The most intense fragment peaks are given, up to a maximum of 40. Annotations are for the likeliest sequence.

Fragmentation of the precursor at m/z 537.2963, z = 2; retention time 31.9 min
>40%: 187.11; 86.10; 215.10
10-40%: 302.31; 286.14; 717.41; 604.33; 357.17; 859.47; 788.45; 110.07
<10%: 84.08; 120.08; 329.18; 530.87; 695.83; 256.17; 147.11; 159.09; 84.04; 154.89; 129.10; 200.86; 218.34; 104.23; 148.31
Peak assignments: Imm-E-H2O = 84.04; Imm-K-NH3 = 84.08; Imm-L/I = 86.10; y(1)-H2O = 129.10; y(1) = 147.11; a(2) = 187.11; b(2) = 215.10; AAI internal = 256.17; b(3) = 286.14; a(4) = 329.18; b(4) = 357.17; y(5) = 604.33; y(6) = 717.41; y(7) = 788.45; y(8) = 859.47
Best candidate: DVAAIIEQSK, 0.99
Monoisotopic mass: 1072.5764 Da | Precursor mass error: +1.5 ppm | Matched intensity: 78% | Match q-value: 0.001 | Source protein: Ricin B lectin domain-containing protein (G6F51_000705, A0A9P6YNR1) | Protein's organism: Rhizopus oryzae | Observed mass: 1072.578 Da | Residues whose order the peaks leave open: D1-V2, I6-S9

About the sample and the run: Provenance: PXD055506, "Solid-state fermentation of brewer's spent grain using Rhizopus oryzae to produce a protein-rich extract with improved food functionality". Species in the dataset: Hordeum vulgare and Rhizopus arrhizus. Experimental condition: treatment: solid-state fermentation with Rhizopus oryzae; material: brewer's spent grain. The digest was prepared with trypsin. Setup: Q Exactive HF, HCD.